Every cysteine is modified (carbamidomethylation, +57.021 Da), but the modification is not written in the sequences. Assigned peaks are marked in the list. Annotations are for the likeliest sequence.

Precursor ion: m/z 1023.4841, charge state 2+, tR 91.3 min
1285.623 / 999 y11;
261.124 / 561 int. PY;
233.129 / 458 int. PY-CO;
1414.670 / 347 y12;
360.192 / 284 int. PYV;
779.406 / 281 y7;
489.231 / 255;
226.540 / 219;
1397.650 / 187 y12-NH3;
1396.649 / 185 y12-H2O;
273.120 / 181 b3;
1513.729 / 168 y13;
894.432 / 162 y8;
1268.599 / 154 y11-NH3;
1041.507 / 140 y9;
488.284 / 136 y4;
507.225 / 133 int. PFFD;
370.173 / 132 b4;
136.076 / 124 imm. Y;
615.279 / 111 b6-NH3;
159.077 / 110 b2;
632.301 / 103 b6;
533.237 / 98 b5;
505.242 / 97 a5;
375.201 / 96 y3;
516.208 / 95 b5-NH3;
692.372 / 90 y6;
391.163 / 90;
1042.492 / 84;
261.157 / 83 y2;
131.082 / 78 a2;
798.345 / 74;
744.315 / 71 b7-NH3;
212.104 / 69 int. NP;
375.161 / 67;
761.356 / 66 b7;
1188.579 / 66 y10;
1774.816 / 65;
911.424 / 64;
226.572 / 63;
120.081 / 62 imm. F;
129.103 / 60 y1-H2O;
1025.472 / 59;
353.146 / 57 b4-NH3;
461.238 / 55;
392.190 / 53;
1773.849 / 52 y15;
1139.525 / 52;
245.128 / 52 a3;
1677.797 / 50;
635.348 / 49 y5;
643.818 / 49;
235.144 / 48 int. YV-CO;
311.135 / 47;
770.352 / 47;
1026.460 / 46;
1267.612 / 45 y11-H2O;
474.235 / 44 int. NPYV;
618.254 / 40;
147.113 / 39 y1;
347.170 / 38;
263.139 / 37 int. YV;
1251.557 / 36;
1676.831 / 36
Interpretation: SANPYVEPFFDSGFLNNK
ID confidence: 99%
Modifications: none
Molecular formula: C95H132N22O29
Bond coverage: 16 of 17
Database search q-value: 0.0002
From protein: Glucose-methanol-choline oxidoreductase N-terminal domain-containing protein (FOMPIDRAFT_1030775, S8FNA5)
Residues: 437-454
Precursor neutral mass: 2044.954 Da
Residues the ladder does not order: S1-A2

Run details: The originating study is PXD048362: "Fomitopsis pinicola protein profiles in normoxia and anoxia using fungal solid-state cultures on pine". The analysed material came from Fomitopsis pinicola. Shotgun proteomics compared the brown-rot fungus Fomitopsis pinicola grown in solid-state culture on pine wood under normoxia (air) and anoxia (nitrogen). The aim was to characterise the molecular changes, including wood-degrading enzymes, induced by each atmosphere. The protease here was trypsin. Which instrument? Orbitrap Exploris 480.